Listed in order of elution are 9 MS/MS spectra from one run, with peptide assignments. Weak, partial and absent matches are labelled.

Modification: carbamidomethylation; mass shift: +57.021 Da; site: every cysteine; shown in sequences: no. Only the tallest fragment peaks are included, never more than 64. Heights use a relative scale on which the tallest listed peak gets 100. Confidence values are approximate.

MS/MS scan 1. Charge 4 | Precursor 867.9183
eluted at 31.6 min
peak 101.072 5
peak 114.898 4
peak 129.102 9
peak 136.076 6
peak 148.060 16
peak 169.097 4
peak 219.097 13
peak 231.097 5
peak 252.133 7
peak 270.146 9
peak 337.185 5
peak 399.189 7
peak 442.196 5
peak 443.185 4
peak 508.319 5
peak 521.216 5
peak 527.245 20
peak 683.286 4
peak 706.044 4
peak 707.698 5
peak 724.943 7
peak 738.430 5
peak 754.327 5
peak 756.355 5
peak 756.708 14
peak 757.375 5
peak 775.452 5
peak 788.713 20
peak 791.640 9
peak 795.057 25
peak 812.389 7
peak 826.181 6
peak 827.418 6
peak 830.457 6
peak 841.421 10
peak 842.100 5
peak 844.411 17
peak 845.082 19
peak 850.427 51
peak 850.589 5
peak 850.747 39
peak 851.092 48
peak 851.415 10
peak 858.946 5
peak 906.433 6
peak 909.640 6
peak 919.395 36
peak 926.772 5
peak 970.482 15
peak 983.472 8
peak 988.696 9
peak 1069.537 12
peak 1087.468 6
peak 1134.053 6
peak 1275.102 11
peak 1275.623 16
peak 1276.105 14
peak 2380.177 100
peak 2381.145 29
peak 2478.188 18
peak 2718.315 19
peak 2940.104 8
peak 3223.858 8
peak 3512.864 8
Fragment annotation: 101.072 Q immonium | 148.060 y1 | 219.097 y2 | 337.185 int. PAPA | 521.216 y5 | 527.245 int. PATEQ | 738.430 b7 | 850.427 b25³⁺ | 906.433 b27³⁺ | 919.395 y9 | 970.482 b19²⁺ | 1069.537 b21²⁺ | 1087.468 y11 | 1134.053 b22²⁺ | 1275.102 b25²⁺ | 2381.145 b23 | 2478.188 b24
Matches:
* SRPLNAVSQDGKETKAGEAPTENPAPATEQSSAE as its M+1 isotope (fairly confident, 85%)
Modifications: none; Backbone bonds with an ion: 11 of 33; Organism: Mus musculus; Stretches of unproven order: S1-V7, S8-A19, P20-T21, P26-A27, T28-E29, Q30-S32

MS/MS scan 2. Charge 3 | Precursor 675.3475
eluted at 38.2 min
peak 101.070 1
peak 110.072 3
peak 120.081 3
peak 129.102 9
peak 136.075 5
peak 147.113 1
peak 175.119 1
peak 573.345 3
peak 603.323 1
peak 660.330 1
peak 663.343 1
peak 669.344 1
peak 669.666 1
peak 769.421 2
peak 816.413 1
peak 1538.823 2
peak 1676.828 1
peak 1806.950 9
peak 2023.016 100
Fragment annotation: 136.075 Y immonium | 175.119 y1 | 573.345 y4 | 669.344 p-NH3³⁺ | 1676.828 y14-NH3 | 1806.950 y15 | 2023.016 p
Matches:
* TDIARTEYLSNADERLR as its M+1 isotope (tentative, 60%)
* KHSPCAWEVVRAEIWR (doubtful, 15%)

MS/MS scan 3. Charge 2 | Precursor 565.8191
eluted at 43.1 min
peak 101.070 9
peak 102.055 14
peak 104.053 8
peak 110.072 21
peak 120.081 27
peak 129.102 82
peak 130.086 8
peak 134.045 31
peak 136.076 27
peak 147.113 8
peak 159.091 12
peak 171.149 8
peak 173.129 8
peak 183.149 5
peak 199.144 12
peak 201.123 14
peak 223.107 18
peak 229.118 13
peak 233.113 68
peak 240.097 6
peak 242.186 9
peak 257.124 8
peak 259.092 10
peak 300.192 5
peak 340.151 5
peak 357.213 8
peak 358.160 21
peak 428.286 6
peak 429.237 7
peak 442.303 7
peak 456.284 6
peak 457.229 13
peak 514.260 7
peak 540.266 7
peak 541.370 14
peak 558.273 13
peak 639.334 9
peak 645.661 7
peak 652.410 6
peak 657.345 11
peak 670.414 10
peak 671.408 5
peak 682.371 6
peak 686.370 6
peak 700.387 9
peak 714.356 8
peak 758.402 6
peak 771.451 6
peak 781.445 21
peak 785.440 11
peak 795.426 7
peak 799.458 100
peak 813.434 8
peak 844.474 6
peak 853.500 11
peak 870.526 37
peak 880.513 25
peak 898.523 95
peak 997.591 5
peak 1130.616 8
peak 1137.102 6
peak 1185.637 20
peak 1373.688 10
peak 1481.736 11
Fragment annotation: 102.055 E immonium | 134.045 y1 | 233.113 y2 | 242.186 b2 | 300.192 int. TVV | 340.151 int. VEE-H2O | 358.160 int. VEE | 428.286 int. KTVV | 429.237 int. TVVE | 442.303 b4 | 457.229 int. VVEE | 541.370 b5 | 670.414 b6 | 781.445 b7-H2O | 799.458 b7 | 870.526 a8 | 880.513 b8-H2O | 898.523 b8 | 997.591 b9
Matches:
* IKTVVEEVVD (confident, 98%)
Modifications: none; Backbone bonds with an ion: 7 of 9; Organism: Mus musculus; Specificity: one end was not made by the enzyme; Stretches of unproven order: I1-K2, T3-V4

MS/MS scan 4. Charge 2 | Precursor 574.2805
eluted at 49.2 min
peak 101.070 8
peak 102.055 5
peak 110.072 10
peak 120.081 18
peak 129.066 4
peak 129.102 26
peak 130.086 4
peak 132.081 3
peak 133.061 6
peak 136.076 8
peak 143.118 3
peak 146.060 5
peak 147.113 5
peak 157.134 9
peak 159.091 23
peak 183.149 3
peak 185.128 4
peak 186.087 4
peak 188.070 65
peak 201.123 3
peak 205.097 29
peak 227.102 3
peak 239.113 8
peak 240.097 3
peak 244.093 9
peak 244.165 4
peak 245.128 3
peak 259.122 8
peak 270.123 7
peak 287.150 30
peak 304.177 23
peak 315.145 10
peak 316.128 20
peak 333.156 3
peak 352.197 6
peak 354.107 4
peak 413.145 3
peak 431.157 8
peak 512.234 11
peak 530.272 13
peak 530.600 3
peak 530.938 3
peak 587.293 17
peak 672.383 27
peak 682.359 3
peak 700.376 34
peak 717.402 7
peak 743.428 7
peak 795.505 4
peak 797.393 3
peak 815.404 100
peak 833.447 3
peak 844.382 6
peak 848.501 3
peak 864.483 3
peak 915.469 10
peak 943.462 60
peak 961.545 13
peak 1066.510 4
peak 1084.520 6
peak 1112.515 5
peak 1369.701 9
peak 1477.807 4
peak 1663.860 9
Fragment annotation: 101.070 Q immonium | 102.055 E immonium | 120.081 F immonium | 159.091 W immonium | 205.097 y1 | 227.102 int. PE | 244.093 int. DQ | 287.150 b2-NH3 | 304.177 b2 | 315.145 y2-H2O | 316.128 y2-NH3 | 333.156 y2 | 431.157 y3-NH3 | 512.234 int. PEGLD | 530.272 b4 | 587.293 b5 | 672.383 a6 | 700.376 b6 | 797.393 b7-H2O | 815.404 b7 | 844.382 y7 | 915.469 a8 | 943.462 b8
Matches:
* FRPEGLDQW (confident, 99%)
Modifications: none; Backbone bonds with an ion: 6 of 8; Organism: Mus musculus; Specificity: one end was not made by the enzyme; Stretches of unproven order: F1-R2, P3-E4

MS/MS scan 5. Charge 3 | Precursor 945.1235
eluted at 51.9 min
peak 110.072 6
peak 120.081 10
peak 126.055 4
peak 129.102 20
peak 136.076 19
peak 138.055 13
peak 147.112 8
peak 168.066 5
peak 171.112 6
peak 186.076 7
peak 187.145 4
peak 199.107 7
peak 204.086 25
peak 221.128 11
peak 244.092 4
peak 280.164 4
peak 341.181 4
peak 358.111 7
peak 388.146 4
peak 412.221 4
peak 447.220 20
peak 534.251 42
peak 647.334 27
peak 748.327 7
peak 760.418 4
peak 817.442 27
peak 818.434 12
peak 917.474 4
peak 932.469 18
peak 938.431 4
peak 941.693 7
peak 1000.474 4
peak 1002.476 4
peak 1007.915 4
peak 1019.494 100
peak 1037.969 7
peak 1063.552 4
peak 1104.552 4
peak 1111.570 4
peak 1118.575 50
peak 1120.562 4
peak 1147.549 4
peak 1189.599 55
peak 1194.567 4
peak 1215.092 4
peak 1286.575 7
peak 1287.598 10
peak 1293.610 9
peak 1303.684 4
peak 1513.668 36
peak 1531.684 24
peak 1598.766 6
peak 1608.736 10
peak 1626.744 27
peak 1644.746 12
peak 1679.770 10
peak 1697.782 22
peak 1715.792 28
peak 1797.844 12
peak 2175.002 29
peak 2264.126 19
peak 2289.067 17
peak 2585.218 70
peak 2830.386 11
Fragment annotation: 120.081 F immonium | 129.102 y1-H2O | 136.076 Y immonium | 147.112 y1 | 171.112 int. AV | 244.092 b3-H2O | 388.146 b5-H2O | 447.220 y4 | 534.251 y5 | 647.334 y6 | 760.418 y7 | 817.442 y8 | 932.469 y9 | 938.431 b10 | 1002.476 y10-NH3 | 1019.494 y10 | 1104.552 y23²⁺ | 1118.575 y11 | 1189.599 y12 | 1286.575 b14 | 1513.668 b17-H2O | 1531.684 b17 | 1626.744 b18-H2O | 1644.746 b18 | 1697.782 b19-H2O | 1715.792 b19 | 1797.844 b20-NH3
Matches:
* SSSGSYGGVRGGSFSGTLAVSDGLLSGNEK (fairly confident, 90%)
Modifications: none; Backbone bonds with an ion: 14 of 29; Organism: Mus musculus; Specificity: one end was not made by the enzyme; Stretches of unproven order: S1-G7, G8-R10, G11-F14, S15-T17, G27-E29

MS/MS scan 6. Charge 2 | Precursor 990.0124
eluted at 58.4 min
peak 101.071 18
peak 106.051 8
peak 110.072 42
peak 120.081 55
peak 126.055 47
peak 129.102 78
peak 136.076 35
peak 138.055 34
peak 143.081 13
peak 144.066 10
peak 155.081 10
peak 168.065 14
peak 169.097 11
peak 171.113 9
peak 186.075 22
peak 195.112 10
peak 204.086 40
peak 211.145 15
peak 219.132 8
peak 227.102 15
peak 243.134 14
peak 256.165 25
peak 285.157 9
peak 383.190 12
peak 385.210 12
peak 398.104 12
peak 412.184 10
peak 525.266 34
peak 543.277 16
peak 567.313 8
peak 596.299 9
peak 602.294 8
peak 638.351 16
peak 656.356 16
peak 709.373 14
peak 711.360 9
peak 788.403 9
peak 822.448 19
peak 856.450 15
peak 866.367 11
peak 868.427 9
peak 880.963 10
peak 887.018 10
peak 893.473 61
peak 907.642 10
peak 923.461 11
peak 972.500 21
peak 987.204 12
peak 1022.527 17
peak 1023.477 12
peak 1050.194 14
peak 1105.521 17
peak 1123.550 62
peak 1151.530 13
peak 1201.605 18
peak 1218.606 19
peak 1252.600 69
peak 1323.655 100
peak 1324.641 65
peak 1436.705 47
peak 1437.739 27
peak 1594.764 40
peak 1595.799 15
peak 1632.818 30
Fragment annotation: 101.071 Q immonium | 106.051 y1 | 136.076 Y immonium | 143.081 b2 | 219.132 y2 | 256.165 b3 | 285.157 int. GVQ | 385.210 b4 | 525.266 b6-H2O | 543.277 b6 | 638.351 b7-H2O | 656.356 b7 | 822.448 y7 | 856.450 b9 | 893.473 y8 | 1022.527 y9 | 1252.600 y11 | 1323.655 y12 | 1632.818 b16
Matches:
* AALEGTLAETEARYGVQLS (confident, 99%)
Modifications: none; Backbone bonds with an ion: 13 of 18; Organism: Mus musculus; Specificity: one end was not made by the enzyme; Stretches of unproven order: G5-T6, R13-V16

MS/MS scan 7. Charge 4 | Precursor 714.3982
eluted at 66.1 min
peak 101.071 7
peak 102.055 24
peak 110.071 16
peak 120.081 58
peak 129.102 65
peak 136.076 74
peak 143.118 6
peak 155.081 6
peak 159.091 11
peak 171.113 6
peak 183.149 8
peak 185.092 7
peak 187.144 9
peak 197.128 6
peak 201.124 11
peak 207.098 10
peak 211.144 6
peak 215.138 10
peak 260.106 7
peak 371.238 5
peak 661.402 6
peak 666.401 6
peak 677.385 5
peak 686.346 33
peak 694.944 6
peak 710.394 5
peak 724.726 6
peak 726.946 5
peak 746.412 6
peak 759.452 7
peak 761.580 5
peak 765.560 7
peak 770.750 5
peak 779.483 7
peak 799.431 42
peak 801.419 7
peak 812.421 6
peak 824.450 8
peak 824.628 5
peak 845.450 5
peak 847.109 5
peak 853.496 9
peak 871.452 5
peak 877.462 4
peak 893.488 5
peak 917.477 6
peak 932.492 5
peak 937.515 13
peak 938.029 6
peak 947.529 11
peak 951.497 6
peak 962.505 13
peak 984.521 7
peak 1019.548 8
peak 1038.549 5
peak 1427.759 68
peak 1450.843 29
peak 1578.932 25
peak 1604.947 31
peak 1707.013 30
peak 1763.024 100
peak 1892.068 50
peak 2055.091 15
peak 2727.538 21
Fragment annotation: 101.071 Q immonium | 102.055 E immonium | 110.071 H immonium | 136.076 Y immonium | 371.238 int. RIT | 666.401 y6 | 686.346 b6 | 694.944 y12²⁺ | 779.483 y7 | 799.431 b7 | 853.496 y15²⁺ | 938.029 y17-NH3²⁺ | 962.505 b8 | 1019.548 y18-NH3²⁺ | 1604.947 y14 | 1763.024 y16 | 1892.068 y17
Matches:
* DARITEIYEGTSEIQRLVIAGHLLR as its M+1 isotope (fairly confident, 90%)
Modifications: none; Backbone bonds with an ion: 9 of 24; Organism: Mus musculus; Stretches of unproven order: D1-E6, S12-E13, I14-V18, A20-R25

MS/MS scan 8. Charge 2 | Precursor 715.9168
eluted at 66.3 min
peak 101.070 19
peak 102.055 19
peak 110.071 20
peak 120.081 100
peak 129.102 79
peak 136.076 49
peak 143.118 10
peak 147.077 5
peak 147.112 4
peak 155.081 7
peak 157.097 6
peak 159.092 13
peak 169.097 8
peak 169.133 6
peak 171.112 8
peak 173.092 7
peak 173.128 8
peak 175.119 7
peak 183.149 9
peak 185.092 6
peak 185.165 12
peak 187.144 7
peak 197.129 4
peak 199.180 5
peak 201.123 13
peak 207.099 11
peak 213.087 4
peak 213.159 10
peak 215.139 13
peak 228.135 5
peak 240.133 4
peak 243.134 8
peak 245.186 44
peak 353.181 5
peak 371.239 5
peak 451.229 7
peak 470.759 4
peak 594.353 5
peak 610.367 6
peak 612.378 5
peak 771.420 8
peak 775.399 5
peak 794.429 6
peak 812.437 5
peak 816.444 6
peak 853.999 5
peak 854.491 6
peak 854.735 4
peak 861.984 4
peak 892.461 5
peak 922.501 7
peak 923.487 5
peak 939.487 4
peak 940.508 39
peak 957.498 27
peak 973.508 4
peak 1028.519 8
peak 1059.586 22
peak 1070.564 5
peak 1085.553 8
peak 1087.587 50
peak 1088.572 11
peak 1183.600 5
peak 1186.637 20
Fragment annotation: 101.070 Q immonium | 102.055 a1 | 120.081 F immonium | 185.165 int. VL-CO | 213.159 int. VL | 215.139 a2 | 243.134 b2 | 245.186 y2 | 353.181 b3-H2O | 470.759 b8²⁺ | 594.353 b5-H2O | 612.378 b5 | 794.429 b7-H2O | 812.437 b7 | 922.501 b8-H2O | 923.487 b8-NH3 | 940.508 b8 | 1059.586 a9 | 1070.564 b9-NH3 | 1087.587 b9 | 1186.637 b10
Matches:
* EIQKLAEQFVLL (confident, 99%)
Modifications: none; Backbone bonds with an ion: 6 of 11; Organism: Mus musculus; Specificity: one end was not made by the enzyme; Stretches of unproven order: E1-I2, Q3-L5, A6-E7

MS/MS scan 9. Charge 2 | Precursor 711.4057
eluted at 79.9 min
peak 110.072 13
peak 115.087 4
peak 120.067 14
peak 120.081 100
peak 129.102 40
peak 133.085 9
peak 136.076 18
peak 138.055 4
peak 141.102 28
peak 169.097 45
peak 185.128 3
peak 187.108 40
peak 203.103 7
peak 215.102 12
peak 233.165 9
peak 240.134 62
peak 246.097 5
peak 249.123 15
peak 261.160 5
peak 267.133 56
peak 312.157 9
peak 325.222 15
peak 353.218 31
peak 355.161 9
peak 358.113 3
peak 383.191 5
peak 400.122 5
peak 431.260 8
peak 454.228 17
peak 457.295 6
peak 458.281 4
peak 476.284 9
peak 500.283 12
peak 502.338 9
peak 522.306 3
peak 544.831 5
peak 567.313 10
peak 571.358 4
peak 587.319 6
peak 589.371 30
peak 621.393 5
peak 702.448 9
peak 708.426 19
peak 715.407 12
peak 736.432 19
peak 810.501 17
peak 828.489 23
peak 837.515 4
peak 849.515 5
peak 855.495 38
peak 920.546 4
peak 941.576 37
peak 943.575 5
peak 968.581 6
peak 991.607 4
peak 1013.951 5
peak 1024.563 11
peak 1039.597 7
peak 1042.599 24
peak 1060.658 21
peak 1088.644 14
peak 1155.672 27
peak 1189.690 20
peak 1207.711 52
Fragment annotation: 120.067 y1 | 120.081 F immonium | 141.102 int. PA-CO | 169.097 int. PA | 185.128 int. AL | 187.108 a2 | 215.102 b2 | 233.165 int. LF-CO | 240.134 int. PAA | 249.123 y2-H2O | 261.160 int. LF | 267.133 y2 | 312.157 b3 | 353.218 int. PAAL | 383.191 b4 | 454.228 b5 | 476.284 y8-NH3²⁺ | 500.283 int. PAALF | 502.338 int. KLLF | 567.313 b6 | 587.319 int. PAALFS | 621.393 y5 | 708.426 y6 | 855.495 y7 | 968.581 y8 | 1042.599 b10 | 1155.672 b11 | 1189.690 y11-H2O | 1207.711 y11
Matches:
* DVPAALFSKLLFT (confident, 99%)
Modifications: none; Backbone bonds with an ion: 10 of 12; Organism: Mus musculus; Specificity: one end was not made by the enzyme; Stretches of unproven order: D1-V2, K9-L10

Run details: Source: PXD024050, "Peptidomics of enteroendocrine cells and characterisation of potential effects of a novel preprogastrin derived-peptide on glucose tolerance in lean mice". Taxon: Mus musculus. Enzyme: trypsin. Instrument for these spectra: Q Exactive.